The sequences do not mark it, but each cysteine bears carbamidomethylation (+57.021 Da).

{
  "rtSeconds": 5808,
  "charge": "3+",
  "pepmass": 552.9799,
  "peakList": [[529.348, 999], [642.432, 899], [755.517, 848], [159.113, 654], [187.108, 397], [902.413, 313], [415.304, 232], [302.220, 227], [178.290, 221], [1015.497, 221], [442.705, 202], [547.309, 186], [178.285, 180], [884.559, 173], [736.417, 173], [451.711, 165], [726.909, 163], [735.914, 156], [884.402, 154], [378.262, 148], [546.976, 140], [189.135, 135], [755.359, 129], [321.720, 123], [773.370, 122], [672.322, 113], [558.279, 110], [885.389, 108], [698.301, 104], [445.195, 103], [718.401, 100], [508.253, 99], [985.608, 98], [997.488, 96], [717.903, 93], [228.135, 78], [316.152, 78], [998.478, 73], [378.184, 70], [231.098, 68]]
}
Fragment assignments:
mz,ion
189.14,y1
302.22,y2
415.30,y3
529.35,y4
642.43,y5
321.72,y5^2
755.52,y6
378.26,y6^2
884.56,y7
985.61,y8
735.91,y12^2
187.11,b2
316.15,b3
445.20,b4
558.28,b5
672.32,b6
773.37,b7
902.41,b8
1015.50,b9
726.91,y12-18^2
755.36,b7-18
884.40,b8-18
885.39,b8-17
997.49,b9-18
998.48,b9-17
159.11,a2
546.98,prec-18^3
547.31,prec-17^3
228.14,int LN
231.10,int TE
736.42,y12^2+i
Candidate: SVEELNTELLNLLR(me)
Match confidence: 90%
PTMs: methylation on R14; Calculated monoisotopic mass: 1655.9094 Da; Precursor mass error: +5.1 ppm; Intensity explained: 86%; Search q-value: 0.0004; Observed mass: 1655.918 Da

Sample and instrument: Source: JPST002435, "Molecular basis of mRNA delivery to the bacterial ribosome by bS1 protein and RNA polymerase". Species sampled: Escherichia coli. Recorded for this sample: fraction: peptide SEC fraction 8. Proteolysis was carried out with trypsin. Instrument used: Orbitrap Fusion Lumos. Fragmentation used: HCD.